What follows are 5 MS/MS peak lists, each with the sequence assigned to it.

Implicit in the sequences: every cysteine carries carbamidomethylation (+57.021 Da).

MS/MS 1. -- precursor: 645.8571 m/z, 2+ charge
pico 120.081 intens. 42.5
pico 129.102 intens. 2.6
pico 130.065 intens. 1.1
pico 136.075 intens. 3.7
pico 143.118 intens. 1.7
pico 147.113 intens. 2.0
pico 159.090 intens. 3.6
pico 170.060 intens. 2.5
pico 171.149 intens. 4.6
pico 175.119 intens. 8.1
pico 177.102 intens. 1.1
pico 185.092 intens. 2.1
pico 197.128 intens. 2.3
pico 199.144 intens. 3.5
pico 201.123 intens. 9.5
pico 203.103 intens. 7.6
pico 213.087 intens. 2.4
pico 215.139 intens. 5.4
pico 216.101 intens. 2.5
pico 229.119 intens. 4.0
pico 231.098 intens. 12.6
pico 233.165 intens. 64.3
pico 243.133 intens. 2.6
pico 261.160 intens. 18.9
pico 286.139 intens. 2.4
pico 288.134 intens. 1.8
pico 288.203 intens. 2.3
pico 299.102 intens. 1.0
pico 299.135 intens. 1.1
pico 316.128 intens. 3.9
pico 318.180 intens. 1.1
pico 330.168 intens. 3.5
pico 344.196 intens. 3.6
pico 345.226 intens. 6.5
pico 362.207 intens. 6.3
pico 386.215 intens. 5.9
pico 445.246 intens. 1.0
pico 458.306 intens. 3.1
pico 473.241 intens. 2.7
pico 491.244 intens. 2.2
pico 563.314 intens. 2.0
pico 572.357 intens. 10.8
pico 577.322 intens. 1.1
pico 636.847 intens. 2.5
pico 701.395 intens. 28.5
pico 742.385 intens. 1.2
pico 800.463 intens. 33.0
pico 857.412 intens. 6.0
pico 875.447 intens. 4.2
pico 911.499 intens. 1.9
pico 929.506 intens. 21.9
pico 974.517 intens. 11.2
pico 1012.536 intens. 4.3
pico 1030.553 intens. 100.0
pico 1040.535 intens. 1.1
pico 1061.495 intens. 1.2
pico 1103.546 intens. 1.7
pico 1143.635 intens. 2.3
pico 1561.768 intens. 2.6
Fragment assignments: y1 at 175.119, y2 at 288.203, y3 at 345.226, y4 at 458.306, y5 at 572.357, y6 at 701.395, y7 at 800.463, y8 at 929.506, y9 at 1030.553, y10 at 1143.635, b2 at 261.160, b3 at 362.207, y8-H2O at 911.499, y9-H2O at 1012.536, y10-H2O^2 at 563.314, b3-H2O at 344.196, b4-H2O at 473.241, a2 at 233.165, p-H2O^2 at 636.847, internal IT-H2O at 197.128, internal EV-CO at 201.123, internal TE-CO at 203.103, internal TE-H2O at 213.087, internal IT at 215.139, internal EV at 229.119, internal TE at 231.098, internal TEV at 330.168, F immonium at 120.081
Hits:
  FITEVENLGLR | 0.99
PTMs: none; Molecular formula: C58H95N15O18; Calculated mass: 1289.6980 Da; Taxon: Sordaria macrospora; Stretches of unproven order: none

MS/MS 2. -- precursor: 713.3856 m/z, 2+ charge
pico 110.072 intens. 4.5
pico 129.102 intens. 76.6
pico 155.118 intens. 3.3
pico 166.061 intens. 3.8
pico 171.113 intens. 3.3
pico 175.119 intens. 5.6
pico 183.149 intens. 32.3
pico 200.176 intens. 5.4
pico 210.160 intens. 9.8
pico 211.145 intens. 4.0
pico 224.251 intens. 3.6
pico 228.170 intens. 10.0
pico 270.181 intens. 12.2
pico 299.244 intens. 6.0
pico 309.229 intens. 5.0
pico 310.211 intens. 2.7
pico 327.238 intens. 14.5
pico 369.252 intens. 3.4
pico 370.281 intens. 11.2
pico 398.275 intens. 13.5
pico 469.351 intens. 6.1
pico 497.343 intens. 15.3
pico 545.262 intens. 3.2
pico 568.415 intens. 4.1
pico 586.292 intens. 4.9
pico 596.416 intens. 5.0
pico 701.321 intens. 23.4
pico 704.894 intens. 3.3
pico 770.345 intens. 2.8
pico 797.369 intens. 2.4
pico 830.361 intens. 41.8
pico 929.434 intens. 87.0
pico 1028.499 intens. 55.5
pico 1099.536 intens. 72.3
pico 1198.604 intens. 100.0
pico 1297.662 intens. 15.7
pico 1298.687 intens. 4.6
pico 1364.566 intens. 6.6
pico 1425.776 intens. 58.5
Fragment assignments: y1 at 175.119, y5 at 701.321, y8 at 1099.536, y9 at 1198.604, y10 at 1297.662, b2 at 228.170, b3 at 327.238, y6-H2O at 797.369, b2-H2O at 210.160, b2-NH3 at 211.145, b3-H2O at 309.229, b3-NH3 at 310.211, a2 at 200.176, a3 at 299.244
Hits:
  KVVQRNEAYYR | 0.98
PTMs: none; Molecular formula: C63H100N20O18; Calculated mass: 1424.7524 Da; Taxon: Sordaria macrospora; Stretches of unproven order: Q4-N6, E7-Y10

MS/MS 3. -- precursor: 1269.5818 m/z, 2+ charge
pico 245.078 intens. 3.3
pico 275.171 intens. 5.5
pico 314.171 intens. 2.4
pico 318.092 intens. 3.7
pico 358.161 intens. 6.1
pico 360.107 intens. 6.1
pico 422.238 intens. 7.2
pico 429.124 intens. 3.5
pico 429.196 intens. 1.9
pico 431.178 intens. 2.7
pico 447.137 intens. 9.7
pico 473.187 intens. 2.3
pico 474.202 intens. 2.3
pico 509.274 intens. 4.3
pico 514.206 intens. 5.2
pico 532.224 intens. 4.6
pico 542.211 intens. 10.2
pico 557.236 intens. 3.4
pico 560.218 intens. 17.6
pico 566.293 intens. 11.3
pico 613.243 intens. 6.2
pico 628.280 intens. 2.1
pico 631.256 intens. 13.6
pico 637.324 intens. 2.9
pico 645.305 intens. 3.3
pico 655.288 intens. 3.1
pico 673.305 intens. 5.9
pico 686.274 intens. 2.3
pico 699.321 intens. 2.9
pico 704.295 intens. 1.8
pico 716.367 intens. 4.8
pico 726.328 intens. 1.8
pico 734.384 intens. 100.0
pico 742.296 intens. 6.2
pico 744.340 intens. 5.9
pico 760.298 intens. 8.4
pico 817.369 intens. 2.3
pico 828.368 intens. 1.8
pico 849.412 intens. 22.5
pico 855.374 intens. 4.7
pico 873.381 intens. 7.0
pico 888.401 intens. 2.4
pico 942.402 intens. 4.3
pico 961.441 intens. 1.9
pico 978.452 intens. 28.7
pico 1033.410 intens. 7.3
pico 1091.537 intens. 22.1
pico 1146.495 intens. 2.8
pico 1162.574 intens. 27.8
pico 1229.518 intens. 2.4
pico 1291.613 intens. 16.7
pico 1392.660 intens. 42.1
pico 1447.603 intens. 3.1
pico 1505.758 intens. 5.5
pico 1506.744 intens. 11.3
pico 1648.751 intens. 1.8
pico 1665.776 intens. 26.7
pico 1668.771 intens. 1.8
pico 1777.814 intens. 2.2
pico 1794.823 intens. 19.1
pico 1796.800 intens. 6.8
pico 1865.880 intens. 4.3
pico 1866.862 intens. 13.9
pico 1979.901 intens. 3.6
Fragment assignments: y3 at 275.171, y4 at 422.238, y5 at 509.274, y6 at 566.293, y7 at 637.324, y8 at 734.384, y9 at 849.412, y10 at 978.452, y11 at 1091.537, y12 at 1162.574, y13 at 1291.613, y14 at 1392.660, y15 at 1505.758, y16 at 1665.776, y17 at 1794.823, b4 at 431.178, b5 at 560.218, b6 at 673.305, b7 at 744.340, b8 at 873.381, b9 at 1033.410, b10 at 1146.495, y8-H2O at 716.367, y16-NH3 at 1648.751, y17-NH3 at 1777.814, b5-H2O at 542.211, b6-H2O at 655.288, b7-H2O at 726.328, b8-H2O at 855.374, a5 at 532.224, a6 at 645.305, internal DE at 245.078, internal ELA at 314.171, internal SDD at 318.092, internal DEL at 358.161, internal DELA at 429.196, internal SDDE at 447.137, internal DDEL at 473.187, internal LAEC at 474.202
Hits:
  ISDDELAECITEAIEDPAGSFGAK | 0.99
PTMs: only the fixed ones; Molecular formula: C107H168N26O43S; Calculated mass: 2537.1479 Da; Stretches of unproven order: I1-D4, G22-K24

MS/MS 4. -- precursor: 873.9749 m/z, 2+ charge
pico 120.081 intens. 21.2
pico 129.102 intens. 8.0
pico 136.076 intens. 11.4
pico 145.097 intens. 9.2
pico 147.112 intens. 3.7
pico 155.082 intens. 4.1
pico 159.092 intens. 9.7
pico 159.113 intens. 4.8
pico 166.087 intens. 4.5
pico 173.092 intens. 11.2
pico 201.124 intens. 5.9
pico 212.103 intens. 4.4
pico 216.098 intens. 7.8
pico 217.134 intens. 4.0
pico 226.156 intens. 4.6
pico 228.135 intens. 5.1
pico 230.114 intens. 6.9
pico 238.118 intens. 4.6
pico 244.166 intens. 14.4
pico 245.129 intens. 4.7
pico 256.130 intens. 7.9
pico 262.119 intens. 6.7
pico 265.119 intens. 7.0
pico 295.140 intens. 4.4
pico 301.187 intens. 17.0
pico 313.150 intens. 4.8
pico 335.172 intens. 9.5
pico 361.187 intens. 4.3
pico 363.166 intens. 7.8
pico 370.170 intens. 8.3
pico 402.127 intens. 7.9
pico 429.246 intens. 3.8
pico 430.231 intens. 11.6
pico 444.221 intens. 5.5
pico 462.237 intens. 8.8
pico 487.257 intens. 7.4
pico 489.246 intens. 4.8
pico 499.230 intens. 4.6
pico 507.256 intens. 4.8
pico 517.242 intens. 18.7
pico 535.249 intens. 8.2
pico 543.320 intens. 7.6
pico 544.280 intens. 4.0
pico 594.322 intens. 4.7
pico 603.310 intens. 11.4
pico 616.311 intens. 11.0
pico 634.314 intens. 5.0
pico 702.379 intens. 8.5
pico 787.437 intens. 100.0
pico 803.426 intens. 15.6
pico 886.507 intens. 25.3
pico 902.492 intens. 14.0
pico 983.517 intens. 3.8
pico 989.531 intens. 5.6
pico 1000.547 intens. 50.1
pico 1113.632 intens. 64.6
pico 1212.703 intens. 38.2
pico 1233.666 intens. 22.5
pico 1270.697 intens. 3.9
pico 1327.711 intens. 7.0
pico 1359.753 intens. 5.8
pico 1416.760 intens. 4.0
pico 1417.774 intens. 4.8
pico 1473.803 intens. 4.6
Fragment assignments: y1 at 147.112, y2 at 244.166, y3 at 301.187, y4 at 430.231, y5 at 543.320, y7 at 787.437, y8 at 886.507, y9 at 1000.547, y10 at 1113.632, y11 at 1212.703, y14 at 1473.803, b2 at 173.092, b6 at 535.249, b7 at 634.314, y1-H2O at 129.102, y2-H2O at 226.156, y9-NH3 at 983.517, b2-H2O at 155.082, b3-H2O at 256.130, b4-H2O at 313.150, b5-H2O at 370.170, b6-H2O at 517.242, b7-H2O at 616.311, a2 at 145.097, a6 at 507.256, internal ATG-H2O at 212.103, internal TGG at 216.098, internal PF-CO at 217.134, internal LN at 228.135, internal ATG at 230.114, internal PF at 245.129, internal GGF at 262.119, internal GGFV at 361.187, internal TGGF at 363.166, internal PFLE at 487.257, internal PFLEG at 544.280, F immonium at 120.081
Hits:
  TATGGFVLNVPFLEGPK | 0.99
PTMs: none; Molecular formula: C82H127N19O23; Calculated mass: 1745.9352 Da; Taxon: Sordaria macrospora; Stretches of unproven order: T1-A2, G4-F6, P11-F12

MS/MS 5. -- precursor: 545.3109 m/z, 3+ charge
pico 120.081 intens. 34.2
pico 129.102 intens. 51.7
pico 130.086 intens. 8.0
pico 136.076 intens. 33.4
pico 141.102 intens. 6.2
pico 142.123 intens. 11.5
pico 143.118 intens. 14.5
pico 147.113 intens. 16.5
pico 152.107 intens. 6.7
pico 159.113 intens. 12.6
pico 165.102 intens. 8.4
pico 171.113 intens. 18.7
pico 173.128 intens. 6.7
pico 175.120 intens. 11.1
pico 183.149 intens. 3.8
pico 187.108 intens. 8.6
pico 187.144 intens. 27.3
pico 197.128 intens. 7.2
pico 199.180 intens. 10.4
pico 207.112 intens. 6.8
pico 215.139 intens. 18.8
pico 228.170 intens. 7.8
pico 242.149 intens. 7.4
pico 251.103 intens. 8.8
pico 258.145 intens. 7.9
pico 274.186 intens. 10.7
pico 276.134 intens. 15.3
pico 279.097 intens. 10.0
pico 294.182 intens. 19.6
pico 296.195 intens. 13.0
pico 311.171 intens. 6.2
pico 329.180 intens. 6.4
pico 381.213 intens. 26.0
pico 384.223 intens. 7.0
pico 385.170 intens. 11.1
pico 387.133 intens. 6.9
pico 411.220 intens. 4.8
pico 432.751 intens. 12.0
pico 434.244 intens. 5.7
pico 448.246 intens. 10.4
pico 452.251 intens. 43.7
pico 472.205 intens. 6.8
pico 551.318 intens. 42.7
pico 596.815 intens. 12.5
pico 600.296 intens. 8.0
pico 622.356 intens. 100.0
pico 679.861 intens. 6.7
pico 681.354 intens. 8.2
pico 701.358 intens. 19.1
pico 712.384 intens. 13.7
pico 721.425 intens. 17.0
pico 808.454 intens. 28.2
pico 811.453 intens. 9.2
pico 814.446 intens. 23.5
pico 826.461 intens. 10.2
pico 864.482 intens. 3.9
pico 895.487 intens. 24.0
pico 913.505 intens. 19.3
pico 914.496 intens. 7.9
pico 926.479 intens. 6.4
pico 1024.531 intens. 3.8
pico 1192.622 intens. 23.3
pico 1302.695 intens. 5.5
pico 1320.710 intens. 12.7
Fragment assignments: y1 at 147.113, y2 at 294.182, y3 at 381.213, y4 at 452.251, y5 at 551.318, y6 at 622.356, y7 at 721.425, y8 at 808.454, y10 at 1024.531, y12 at 1192.622, y12^2 at 596.815, y13 at 1320.710, b2 at 215.139, b8 at 826.461, b9 at 913.505, y1-H2O at 129.102, y1-NH3 at 130.086, y4-H2O at 434.244, y13-H2O at 1302.695, b2-H2O at 197.128, b3-H2O at 296.195, b9-H2O at 895.487, b9-H2O^2 at 448.246, a2 at 187.144, internal VA-CO at 143.118, internal SV-CO at 159.113, internal VA at 171.113, internal SV at 187.108, internal VK at 228.170, internal AVA at 242.149, internal SVA at 258.145, internal AVAS at 329.180, internal KPAS at 384.223, internal PASE at 385.170, internal PASES at 472.205, F immonium at 120.081
Hits:
  LTVKPASESVAVASFK | 0.99
PTMs: none; Molecular formula: C74H124N18O23; Calculated mass: 1632.9087 Da; Taxon: Sordaria macrospora; Stretches of unproven order: L1-T2, P5-A6, S7-E8

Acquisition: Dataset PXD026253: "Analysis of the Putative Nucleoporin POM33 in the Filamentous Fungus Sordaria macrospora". The sample material stems from Sordaria macrospora. Mycelium grown 3 d in liquid BMM; anti-TagRFP-T immunoprecipitation on Protein G Dynabeads; SDS-PAGE, lanes cut into 4 pieces, tryptic in-gel digestion, C18 StageTips; nanoLC C18 94 min gradient, Q Exactive HF, top10 HCD DDA; MaxQuant LFQ. Protein digestion was performed with trypsin. The mass spectrometer was Q Exactive HF. Note that fragments of known charge are reported as if singly charged.